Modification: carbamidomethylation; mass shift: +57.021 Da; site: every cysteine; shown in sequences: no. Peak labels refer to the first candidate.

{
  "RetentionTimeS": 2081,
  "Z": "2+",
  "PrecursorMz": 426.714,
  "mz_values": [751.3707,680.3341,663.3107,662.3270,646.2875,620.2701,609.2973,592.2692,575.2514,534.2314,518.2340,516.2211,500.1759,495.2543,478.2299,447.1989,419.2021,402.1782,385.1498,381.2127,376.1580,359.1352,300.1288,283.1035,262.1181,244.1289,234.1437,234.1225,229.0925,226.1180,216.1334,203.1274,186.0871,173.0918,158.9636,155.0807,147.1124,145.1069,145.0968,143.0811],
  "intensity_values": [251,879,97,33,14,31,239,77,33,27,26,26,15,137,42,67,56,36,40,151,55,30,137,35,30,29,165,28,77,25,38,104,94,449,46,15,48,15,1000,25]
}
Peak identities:
AA internal: 143.0811
a2: 145.0968
y1: 147.1124
b2-H2O: 155.0807
b2: 173.0918
AN internal: 186.0871
a3: 216.1334
b3-H2O: 226.1180
NN internal: 229.0925
NF-CO internal: 234.1225
y2: 234.1437
b3: 244.1289
NF internal: 262.1181
ANN internal: 300.1288
NNF internal: 376.1580
y3: 381.2127
ANNF internal: 447.1989
y4-NH3: 478.2299
y4: 495.2543
y5-NH3: 592.2692
y5: 609.2973
y6-H2O: 662.3270
y6-NH3: 663.3107
y6: 680.3341
y7: 751.3707
Sequences that fit:
  TAANNFSK (0.99)
Elemental formula: C36H57N11O13
Monoisotopic mass: 851.4137 Da
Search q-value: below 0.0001
Protein match: Elongation factor G 2 (fusA2, Q6MP77)
Position in protein: 418-425
Protein's organism: Bdellovibrio bacteriovorus
Observed mass: 851.413 Da

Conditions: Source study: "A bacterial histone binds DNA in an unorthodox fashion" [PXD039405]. Sample details: organism: Bdellovibrio bacteriovorus; material: cells; extract: whole cell extract; method: Q Exactive, HCD, 120 min gradient. Protein digestion was performed with trypsin. Peptides were fragmented with HCD.